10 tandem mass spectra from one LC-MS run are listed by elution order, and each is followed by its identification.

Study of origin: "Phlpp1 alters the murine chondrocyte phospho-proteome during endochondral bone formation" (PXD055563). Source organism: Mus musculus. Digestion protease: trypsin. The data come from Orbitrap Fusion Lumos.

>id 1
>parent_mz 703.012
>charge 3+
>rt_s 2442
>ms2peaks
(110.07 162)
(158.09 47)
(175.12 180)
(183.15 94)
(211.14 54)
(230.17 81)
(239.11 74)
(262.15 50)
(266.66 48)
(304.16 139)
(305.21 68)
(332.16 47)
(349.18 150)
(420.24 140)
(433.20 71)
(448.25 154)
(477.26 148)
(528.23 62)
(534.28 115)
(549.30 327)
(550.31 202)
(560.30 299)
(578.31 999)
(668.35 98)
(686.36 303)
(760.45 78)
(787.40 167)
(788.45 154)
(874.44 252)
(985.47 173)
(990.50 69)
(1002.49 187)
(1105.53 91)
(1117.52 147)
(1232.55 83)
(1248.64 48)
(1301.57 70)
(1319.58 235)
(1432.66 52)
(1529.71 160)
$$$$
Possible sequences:
1. (tmtpro)-DGTPLSDDQSTHTVSSR: high, 99%
Chemical formula: C79[13C]7H140N24[15N]2O35; Intensity explained: 92%; Taxon: Mus musculus
Matched peaks:
imm H: 110.07
y1-NH3: 158.09
y1: 175.12
internal PL-CO: 183.15
internal PL: 211.14
internal TH: 239.11
y2: 262.15
cleaved tag: 305.21
y3-NH3: 332.16
y3: 349.18
b1: 420.24
y4: 448.25
b2: 477.26
internal PLSDD: 528.23
y5: 549.30
a3: 550.31
b3-H2O: 560.30
b3: 578.31
y6-H2O: 668.35
y6: 686.36
a5: 760.45
y7: 787.40
b5: 788.45
y8: 874.44
y9-NH3: 985.47
b7: 990.50
y9: 1002.49
b8: 1105.53
y10: 1117.52
y11: 1232.55
y12-H2O: 1301.57
y12: 1319.58
y13: 1432.66
y14: 1529.71

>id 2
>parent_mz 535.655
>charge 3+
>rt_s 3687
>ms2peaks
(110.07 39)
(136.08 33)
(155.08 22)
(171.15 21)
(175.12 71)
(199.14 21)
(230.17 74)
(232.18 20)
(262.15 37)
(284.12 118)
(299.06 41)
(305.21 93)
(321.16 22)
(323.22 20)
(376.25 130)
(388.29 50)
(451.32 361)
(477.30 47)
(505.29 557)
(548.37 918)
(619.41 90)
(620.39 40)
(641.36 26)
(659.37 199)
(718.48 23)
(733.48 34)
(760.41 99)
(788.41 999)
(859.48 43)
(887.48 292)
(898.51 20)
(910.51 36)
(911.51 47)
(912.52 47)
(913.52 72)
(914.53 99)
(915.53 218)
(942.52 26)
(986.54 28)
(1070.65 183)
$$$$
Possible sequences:
1. (tmtpro)-AEPGEVVAPK(tmtpro): high, 99%
Chemical formula: C60[13C]14H123N13[15N]4O21; Intensity explained: 77%; Taxon: Mus musculus
Matched peaks:
internal PG: 155.08
internal VV-CO: 171.15
internal VV: 199.14
internal EPG: 284.12
cleaved tag: 305.21
b1: 376.25
y1: 451.32
a2: 477.30
b2: 505.29
y2: 548.37
y3: 619.41
b4-H2O: 641.36
b4: 659.37
y4: 718.48
a5: 760.41
b5: 788.41
a6: 859.48
b6: 887.48
b7: 986.54

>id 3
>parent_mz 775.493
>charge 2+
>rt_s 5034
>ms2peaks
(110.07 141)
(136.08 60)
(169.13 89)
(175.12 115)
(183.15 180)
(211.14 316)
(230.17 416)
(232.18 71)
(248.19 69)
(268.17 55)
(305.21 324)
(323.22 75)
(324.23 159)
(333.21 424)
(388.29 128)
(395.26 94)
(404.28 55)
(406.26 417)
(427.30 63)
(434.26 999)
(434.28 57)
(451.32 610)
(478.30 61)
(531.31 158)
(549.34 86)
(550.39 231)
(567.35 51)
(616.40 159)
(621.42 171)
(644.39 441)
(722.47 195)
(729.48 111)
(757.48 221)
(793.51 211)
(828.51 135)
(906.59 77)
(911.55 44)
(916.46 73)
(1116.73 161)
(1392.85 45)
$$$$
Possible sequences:
1. (tmtpro)-EPLIATAVK(tmtpro): high, 99%
Chemical formula: C59[13C]14H126N12[15N]4O19; Intensity explained: 72%; Taxon: Mus musculus
Matched peaks:
internal PL-CO: 183.15
internal PL: 211.14
cleaved tag: 305.21
internal PLI: 324.23
internal PLIA: 395.26
a1: 406.26
b1: 434.26
y1: 451.32
b2: 531.31
y2: 550.39
internal PLIATA: 567.35
a3: 616.40
y3: 621.42
b3: 644.39
y4: 722.47
a4: 729.48
b4: 757.48
y5: 793.51
b5: 828.51
y6: 906.59
b6-H2O: 911.55
y8: 1116.73

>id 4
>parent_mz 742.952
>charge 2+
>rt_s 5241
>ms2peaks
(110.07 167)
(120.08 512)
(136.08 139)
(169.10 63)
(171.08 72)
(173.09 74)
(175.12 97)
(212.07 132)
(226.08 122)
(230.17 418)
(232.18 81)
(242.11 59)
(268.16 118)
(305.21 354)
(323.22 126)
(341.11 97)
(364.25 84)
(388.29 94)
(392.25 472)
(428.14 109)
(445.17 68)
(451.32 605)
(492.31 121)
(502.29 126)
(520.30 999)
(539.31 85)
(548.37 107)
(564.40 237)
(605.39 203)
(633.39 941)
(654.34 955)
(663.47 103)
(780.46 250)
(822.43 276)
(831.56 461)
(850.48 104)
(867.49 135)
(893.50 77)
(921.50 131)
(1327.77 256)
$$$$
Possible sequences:
1. (tmtpro)-SFDPAVLK(tmtpro): high, 99%
Chemical formula: C57[13C]14H115N11[15N]4O18; Intensity explained: 47%; Taxon: Mus musculus
Matched peaks:
imm F: 120.08
internal PA: 169.10
internal PAV: 268.16
cleaved tag: 305.21
a1: 364.25
b1: 392.25
y1: 451.32
b2: 539.31
y2: 564.40
b3: 654.34
y3: 663.47
b5: 822.43
y5: 831.56
a6: 893.50
b6: 921.50

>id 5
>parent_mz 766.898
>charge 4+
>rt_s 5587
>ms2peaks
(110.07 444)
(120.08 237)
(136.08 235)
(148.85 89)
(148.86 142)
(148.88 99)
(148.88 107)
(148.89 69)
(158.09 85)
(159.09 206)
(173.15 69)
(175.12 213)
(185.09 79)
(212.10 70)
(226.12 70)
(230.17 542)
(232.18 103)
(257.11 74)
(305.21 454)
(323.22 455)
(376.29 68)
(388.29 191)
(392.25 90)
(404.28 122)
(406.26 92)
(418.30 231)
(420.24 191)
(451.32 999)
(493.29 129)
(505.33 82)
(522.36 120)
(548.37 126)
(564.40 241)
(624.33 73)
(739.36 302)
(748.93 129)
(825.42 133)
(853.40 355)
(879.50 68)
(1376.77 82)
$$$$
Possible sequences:
1. (tmtpro)-STMDNPTTTQYANLM(ox)HNFILK(tmtpro): fairly high, 90%
Chemical formula: C122[13C]14H216N30[15N]4O41S2; Intensity explained: 47%; Taxon: Mus musculus
Matched peaks:
imm H: 110.07
imm F: 120.08
imm Y: 136.08
internal NP: 212.10
cleaved tag: 305.21
b1: 392.25
y1: 451.32
b2: 493.29
y2: 564.40
b3: 624.33
b4: 739.36
b5: 853.40

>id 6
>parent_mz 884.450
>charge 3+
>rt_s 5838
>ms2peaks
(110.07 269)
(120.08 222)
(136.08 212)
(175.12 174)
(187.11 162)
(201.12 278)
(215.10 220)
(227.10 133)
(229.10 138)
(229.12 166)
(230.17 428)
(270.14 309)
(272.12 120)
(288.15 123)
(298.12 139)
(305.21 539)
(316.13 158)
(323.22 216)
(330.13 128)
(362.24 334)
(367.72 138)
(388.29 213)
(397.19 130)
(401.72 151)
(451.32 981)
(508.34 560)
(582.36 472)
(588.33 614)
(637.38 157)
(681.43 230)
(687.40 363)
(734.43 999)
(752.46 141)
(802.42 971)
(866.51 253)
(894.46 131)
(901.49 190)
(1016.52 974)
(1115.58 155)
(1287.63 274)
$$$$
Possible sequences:
1. (tmtpro)-GPEVDVDVGDIDIEC(cam)PEGK(tmtpro): high, 99%
Chemical formula: C101[13C]14H185N23[15N]4O41S; Intensity explained: 68%; Taxon: Mus musculus
Matched peaks:
internal VD-CO: 187.11
internal EV-CO: 201.12
internal VD: 215.10
internal PE: 227.10
internal EV: 229.12
internal DVG: 272.12
cleaved tag: 305.21
internal DVD: 330.13
b1: 362.24
y4 2+: 367.72
y1: 451.32
y2: 508.34
b3: 588.33
y3: 637.38
b4: 687.40
y4: 734.43
b5: 802.42
y5: 894.46
b6: 901.49
b7: 1016.52
b8: 1115.58
b10: 1287.63

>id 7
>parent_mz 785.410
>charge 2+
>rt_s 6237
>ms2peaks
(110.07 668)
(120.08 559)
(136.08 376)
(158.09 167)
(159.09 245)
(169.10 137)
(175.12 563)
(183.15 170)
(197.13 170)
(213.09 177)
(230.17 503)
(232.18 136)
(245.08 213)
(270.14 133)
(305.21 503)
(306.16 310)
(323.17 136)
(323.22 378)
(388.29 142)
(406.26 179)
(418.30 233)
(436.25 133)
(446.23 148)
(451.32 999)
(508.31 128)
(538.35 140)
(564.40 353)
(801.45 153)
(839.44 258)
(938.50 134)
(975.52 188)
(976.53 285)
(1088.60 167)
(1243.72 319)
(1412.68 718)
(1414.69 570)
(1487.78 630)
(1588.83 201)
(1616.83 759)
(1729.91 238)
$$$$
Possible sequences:
1. (tmtpro)-FSWNVWPSSR: fairly high, 90%
Chemical formula: C68[13C]7H105N17[15N]2O18; Intensity explained: 20%
Matched peaks:
imm F: 120.08
y1-NH3: 158.09
imm W: 159.09
y1: 175.12
cleaved tag: 305.21
y4: 446.23
b4: 839.44
b5: 938.50

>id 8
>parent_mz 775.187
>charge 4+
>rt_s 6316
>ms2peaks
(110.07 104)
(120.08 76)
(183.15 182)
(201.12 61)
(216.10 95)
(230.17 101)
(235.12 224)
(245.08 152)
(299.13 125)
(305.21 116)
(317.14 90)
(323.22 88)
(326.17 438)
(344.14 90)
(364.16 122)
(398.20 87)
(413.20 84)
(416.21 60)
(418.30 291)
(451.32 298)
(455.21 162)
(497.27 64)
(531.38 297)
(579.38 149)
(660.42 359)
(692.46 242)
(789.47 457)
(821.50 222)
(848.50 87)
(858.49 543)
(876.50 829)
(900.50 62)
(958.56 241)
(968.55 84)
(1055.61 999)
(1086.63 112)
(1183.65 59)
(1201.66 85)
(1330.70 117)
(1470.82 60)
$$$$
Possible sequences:
1. (tmtpro)-LIEESPIDEVVVTNTVPHELQK(tmtpro): high, 99%
Chemical formula: C126[13C]14H231N29[15N]4O44; Intensity explained: 91%; Taxon: Mus musculus
Matched peaks:
imm H: 110.07
internal VT: 201.12
internal TN: 216.10
internal PH: 235.12
internal DE: 245.08
internal TNT-H2O: 299.13
cleaved tag: 305.21
internal TNT: 317.14
internal PID: 326.17
internal DEV: 344.14
internal PHE: 364.16
internal SPID: 413.20
internal VTNT: 416.21
b1: 418.30
y1: 451.32
internal PIDE: 455.21
b2: 531.38
y2: 579.38
b3: 660.42
y3: 692.46
b4: 789.47
y4: 821.50
a5: 848.50
b5-H2O: 858.49
b5: 876.50
y5: 958.56
y6: 1055.61
b7: 1086.63
b8-H2O: 1183.65
b8: 1201.66
b9: 1330.70
y10: 1470.82

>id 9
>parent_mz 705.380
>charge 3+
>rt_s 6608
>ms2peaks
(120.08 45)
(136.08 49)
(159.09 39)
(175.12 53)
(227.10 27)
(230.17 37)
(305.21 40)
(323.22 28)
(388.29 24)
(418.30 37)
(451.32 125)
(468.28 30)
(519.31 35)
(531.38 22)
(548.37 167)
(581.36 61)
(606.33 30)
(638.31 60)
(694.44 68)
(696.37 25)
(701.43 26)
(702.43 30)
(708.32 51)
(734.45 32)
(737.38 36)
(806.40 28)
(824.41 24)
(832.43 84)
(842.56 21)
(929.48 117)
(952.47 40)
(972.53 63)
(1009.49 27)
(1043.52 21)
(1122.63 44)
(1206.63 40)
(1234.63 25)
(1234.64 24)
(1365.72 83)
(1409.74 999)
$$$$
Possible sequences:
1. (tmtpro)-YLLYDVNPPEGFNLR: high, 99%
Chemical formula: C93[13C]7H149N21[15N]2O27; Intensity explained: 23%; Taxon: Mus musculus
Matched peaks:
imm F: 120.08
imm Y: 136.08
y1: 175.12
cleaved tag: 305.21
b1: 468.28
b2: 581.36
y5: 606.33
b3: 694.44
y7: 832.43
y8: 929.48
b5: 972.53
y9: 1043.52

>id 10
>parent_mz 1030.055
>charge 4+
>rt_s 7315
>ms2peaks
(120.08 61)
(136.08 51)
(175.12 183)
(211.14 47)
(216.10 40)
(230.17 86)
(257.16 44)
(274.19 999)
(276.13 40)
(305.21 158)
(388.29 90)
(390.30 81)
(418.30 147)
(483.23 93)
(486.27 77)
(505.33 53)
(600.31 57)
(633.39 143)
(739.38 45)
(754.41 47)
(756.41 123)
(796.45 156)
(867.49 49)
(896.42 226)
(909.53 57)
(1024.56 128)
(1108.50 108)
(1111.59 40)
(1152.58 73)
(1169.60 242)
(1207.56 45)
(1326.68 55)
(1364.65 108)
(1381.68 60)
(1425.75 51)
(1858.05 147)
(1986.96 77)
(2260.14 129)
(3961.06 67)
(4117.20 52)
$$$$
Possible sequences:
1. (tmtpro)-LSQYLDSSQVK(tmtpro)PLFQFFVPDALNDRNPDVR: high, 99%
Chemical formula: C175[13C]14H292N44[15N]4O54; Intensity explained: 82%; Taxon: Mus musculus
Matched peaks:
imm F: 120.08
imm Y: 136.08
y1: 175.12
internal PL: 211.14
internal SQ: 216.10
y2-NH3: 257.16
y2: 274.19
internal FQ: 276.13
cleaved tag: 305.21
a1: 390.30
b1: 418.30
internal DRNP: 483.23
y4: 486.27
b2: 505.33
y5: 600.31
b3: 633.39
y6-NH3: 739.38
y6: 756.41
b4: 796.45
b5: 909.53
b6: 1024.56
b7: 1111.59
y10-NH3: 1152.58
y10: 1169.60
b9: 1326.68
y12-NH3: 1364.65
y12: 1381.68
b10: 1425.75
b11: 1858.05
y19: 2260.14
parent: 4117.20